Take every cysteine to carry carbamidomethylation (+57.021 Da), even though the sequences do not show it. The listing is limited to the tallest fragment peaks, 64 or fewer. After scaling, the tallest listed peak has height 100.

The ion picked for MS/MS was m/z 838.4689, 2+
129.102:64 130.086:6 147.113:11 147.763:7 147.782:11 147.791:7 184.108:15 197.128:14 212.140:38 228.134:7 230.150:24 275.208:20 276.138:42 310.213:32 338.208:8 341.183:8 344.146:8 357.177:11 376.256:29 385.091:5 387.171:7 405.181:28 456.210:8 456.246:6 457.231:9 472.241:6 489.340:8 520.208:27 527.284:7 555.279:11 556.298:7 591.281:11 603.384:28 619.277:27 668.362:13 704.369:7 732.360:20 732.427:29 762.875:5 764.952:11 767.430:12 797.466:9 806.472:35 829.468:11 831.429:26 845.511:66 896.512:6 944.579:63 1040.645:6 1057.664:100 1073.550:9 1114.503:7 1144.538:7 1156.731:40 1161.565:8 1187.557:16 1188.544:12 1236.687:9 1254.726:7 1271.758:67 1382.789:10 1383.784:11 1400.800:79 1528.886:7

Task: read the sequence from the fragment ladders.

Neutral precursor mass: 1674.923 Da, from m/z 838.4689 at charge 2+.

y ladder as read from the C-terminus, with water plus a proton (19.018) as the base:
y1 147.113: +128.095 = K
y2 275.208: +128.095 = K
y3 376.256: +101.048 = T
y4 489.340: +113.084 = L/I
y5 603.384: +114.044 = N
y6 732.427: +129.043 = E
y7 845.511: +113.084 = L/I
y8 944.579: +99.068 = V
y9 1057.664: +113.085 = L/I
y10 1156.731: +99.067 = V
y11 1271.758: +115.027 = D
y12 1400.800: +129.042 = E
y13 1528.886: +128.086 = K
The gap from the last y ion to the whole peptide (MH+) is 147.04, which corresponds to M(+15.99)

The b-ion series, read from the N-terminus, with a start of 1.007 (one proton):
b2 276.138: +275.131 = a gap that may be F + Q, or K + M(+15.99) (this step gives no order)
b3 405.181: +129.043 = E
b4 520.208: +115.027 = D
b5 619.277: +99.069 = V
b6 732.360: +113.083 = L/I
b7 831.429: +99.069 = V
b9 1073.550: +242.121 = a gap that may be E + L/I, or K + N, or N + Q (this step gives no order)

The matched peptide is M(ox)KEDVLVLENITKK, calculated mass 1674.923 Da. The mass differences alone cannot distinguish L from I.

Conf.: confident
Annotation: 129.10: y1-H2O, 130.09: y1-NH3, 147.11: y1, 212.14: b2-CH4SO, 228.13: internal-NI, 230.15: internal-TK, 275.21: y2, 276.14: b2, 341.18: b3-CH4SO, 344.15: internal-EDV, 357.18: internal-LEN, 376.26: y3, 387.17: b3-H2O, 405.18: b3, 456.21: b4-CH4SO, 456.25: internal-VLEN, 457.23: internal-EDVL, 472.24: internal-KEDV, 489.34: y4, 520.21: b4, 555.28: b5-CH4SO, 591.28: a5, 603.38: y5, 619.28: b5, 668.36: b6-CH4SO, 704.37: a6, 732.36: b6, 732.43: y6, 764.95: y13^2+, 767.43: b7-CH4SO, 806.47: precursor-CH4SO^2+, 829.47: precursor-H2O^2+, 831.43: b7, 845.51: y7, 944.58: y8, 1040.65: y9-NH3, 1057.66: y9, 1073.55: b9, 1156.73: y10, 1236.69: b11-CH4SO, 1254.73: y11-NH3, 1271.76: y11, 1382.79: y12-H2O, 1383.78: y12-NH3, 1400.80: y12, 1528.89: y13